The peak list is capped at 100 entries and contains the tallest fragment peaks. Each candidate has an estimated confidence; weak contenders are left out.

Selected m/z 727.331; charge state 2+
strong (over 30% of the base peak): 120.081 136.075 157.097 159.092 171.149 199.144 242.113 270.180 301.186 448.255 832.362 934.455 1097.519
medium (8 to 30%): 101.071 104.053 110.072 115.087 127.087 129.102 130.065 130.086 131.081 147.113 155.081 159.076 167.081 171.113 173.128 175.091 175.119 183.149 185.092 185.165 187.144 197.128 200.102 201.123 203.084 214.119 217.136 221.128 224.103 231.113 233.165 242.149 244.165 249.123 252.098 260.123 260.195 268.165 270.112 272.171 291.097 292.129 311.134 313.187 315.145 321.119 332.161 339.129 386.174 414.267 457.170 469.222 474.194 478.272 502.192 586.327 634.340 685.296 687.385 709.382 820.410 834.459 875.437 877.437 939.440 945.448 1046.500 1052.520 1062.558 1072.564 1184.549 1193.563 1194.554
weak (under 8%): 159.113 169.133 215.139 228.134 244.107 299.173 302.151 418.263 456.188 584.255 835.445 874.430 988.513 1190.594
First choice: DGPSYGGWWFGPK
Estimated confidence: secure
Lower-ranked matches: none found
Theoretical neutral mass: 1452.6463 Da
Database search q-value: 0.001
Order not fixed by the main ion series: D1-P3
Peak identities: y1 +K = 147.113 | y2 +P = 244.165 | y3 +G = 301.186 | y4 +F = 448.255 | y5 +W = 634.340 | y6 +W = 820.410 | y7 +G = 877.437 | y8 +G = 934.455 | y9 +Y = 1097.519 | y10 +S = 1184.549 | y1-H2O = 129.102 | y1-NH3 = 130.086 | b3-H2O = 252.098 | b4-H2O = 339.129 | b5-H2O = 502.192 | a3 = 242.113 | int. FGP = 302.151 | imm(F) = 120.081 | imm(Y) = 136.075 | imm(W) = 159.092

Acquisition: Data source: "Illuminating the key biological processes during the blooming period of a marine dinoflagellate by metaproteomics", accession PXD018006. Species of origin: Prorocentrum donghaiense. Sample conditions: material: cells (field phytoplankton); setting: coastal sea, dinoflagellate bloom area; extract: tryptic peptides, high-pH reversed-phase fraction. Peptides were generated by digestion with trypsin. Instrument used: Q Exactive HF. Fragmentation used: HCD.